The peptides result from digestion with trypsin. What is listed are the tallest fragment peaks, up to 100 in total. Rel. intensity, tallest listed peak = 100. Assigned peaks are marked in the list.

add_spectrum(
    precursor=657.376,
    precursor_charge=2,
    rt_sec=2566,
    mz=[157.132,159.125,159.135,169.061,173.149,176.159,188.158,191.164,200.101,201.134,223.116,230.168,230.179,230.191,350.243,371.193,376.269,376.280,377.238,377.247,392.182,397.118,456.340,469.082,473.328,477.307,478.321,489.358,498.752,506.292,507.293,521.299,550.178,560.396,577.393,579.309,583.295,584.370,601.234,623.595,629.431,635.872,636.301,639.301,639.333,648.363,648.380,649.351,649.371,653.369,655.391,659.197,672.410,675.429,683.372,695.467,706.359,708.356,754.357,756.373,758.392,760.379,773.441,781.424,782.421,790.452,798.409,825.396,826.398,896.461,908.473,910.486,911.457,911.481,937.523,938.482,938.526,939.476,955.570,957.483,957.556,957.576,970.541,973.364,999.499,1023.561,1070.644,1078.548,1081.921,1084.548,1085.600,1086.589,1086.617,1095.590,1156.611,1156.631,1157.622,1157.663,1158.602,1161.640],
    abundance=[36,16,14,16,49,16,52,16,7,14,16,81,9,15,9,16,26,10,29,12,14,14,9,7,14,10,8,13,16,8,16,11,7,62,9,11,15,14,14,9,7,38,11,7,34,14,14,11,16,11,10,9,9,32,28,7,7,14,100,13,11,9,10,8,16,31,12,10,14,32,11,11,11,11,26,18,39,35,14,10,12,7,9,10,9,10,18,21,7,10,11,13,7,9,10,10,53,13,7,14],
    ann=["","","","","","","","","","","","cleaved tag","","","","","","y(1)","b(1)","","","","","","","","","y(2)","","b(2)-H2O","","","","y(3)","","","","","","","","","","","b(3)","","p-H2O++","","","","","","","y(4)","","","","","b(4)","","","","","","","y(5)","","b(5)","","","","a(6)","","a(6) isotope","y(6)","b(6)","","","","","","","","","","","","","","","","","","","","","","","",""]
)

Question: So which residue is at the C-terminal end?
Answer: K = lysine.

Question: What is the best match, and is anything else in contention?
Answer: (tmt)-FFDDAIK(tmt)
Confidence: high, 99%